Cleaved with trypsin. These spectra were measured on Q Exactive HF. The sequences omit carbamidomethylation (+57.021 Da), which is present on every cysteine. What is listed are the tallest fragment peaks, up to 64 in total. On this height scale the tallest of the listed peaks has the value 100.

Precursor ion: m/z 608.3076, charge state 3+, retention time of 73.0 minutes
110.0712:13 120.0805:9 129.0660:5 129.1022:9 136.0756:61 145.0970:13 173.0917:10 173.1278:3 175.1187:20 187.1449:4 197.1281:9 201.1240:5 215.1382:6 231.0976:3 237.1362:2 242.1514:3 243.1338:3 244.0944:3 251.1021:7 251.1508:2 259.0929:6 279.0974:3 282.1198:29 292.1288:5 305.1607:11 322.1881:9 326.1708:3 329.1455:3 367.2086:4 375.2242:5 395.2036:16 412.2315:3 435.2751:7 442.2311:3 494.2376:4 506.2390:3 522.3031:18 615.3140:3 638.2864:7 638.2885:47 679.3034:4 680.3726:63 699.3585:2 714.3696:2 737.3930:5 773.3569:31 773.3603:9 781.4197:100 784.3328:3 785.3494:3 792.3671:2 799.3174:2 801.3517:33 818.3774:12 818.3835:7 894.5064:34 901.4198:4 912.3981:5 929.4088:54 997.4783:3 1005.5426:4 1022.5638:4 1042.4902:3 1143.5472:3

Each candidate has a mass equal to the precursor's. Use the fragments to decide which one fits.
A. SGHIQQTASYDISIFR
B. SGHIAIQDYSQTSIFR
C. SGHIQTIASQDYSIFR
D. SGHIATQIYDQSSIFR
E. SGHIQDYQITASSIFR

Best fit: E
Matching b and y ions: 6 for A, 6 for B, 7 for C, 7 for D and 15 for E.

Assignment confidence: confident
Peak labels: y1 +R (175.1187); y2 +F (322.1881); y3 +I (435.2751); y4 +S (522.3031); y6 +AS (680.3726); y7 +T (781.4197); y8 +I (894.5064); y9 +Q (1022.5638); b3 +SGH (282.1198); b4 +I (395.2036); b6 +QD (638.2885); b7 +Y (801.3517); b8 +Q (929.4088); b9 +I (1042.4902); b10 +T (1143.5472); y2-NH3 (305.1607); y9-NH3 (1005.5426); b5-NH3 (506.2390); b7-NH3 (784.3328); a4 (367.2086); a7 (773.3569); a8 (901.4198); TA-CO internal (145.0970); TA internal (173.0917); SI-CO internal (173.1278); IT-CO internal (187.1449); IT-H2O internal (197.1281); SI internal (201.1240); IT internal (215.1382); IQ internal (242.1514); QD internal (244.0944); DY-CO internal (251.1021); HI internal (251.1508); DY internal (279.0974); YQ internal (292.1288); HIQD internal (494.2376); imm H (110.0712); imm F (120.0805); imm Y (136.0756)